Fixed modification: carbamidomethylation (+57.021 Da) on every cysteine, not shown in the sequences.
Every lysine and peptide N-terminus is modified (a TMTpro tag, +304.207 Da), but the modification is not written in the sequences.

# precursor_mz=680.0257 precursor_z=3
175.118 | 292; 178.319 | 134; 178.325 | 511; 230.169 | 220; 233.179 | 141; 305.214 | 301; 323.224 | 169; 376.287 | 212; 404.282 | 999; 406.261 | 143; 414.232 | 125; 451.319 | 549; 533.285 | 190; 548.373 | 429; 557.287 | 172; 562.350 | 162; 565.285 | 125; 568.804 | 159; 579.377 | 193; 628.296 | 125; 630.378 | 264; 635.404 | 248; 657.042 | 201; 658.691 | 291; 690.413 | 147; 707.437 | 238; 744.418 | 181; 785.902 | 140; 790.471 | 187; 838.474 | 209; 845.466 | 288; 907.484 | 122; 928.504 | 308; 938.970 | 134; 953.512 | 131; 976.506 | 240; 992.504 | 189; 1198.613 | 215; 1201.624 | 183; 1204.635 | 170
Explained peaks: 451.32 is y1 +K; 579.38 is y2 +Q; 707.44 is y3 +Q; 838.47 is y4 +M; 404.28 is b1 +V; 630.38 is b3 +PE; 744.42 is b4 +N; 845.47 is b5 +T; 992.50 is b6 +M[Oxidation]; 565.29 is b7(2+) +H; 562.35 is y2-NH3; 690.41 is y3-NH3; 928.50 is b6-CH4SO; 376.29 is a1; 658.69 is p-CH4SO(3+); 305.21 is tag ion
Sequence: VPENTM[Oxidation]HAMQQK
Certainty: 95%
Next best: nothing close
Modifications: oxidation on M6
Molecular formula: C74[13C]14H146N20[15N]4O26S2
Theoretical neutral mass: 2037.0633 Da
Mass error: -3.9 ppm
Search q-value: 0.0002
From protein: Alpha-actinin-1 (ACTN1, P12814)
Measured neutral mass: 2037.055 Da

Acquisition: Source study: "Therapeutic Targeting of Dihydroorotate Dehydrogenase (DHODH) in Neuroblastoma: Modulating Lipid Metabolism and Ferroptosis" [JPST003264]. Sampled organism(s): Homo sapiens. Recorded for this sample: strain: SK-N-BE(2)C; material: cells; medium: DMEM with 10% fetal bovine serum; mixed conditions: Regorafenib vs DMSO vehicle, DHODH shRNA knockdown vs LacZ control; fraction: fraction 7. Digestion of the proteins employed trypsin. Mass spectrometer: Orbitrap Fusion Lumos. Fragmentation method: HCD.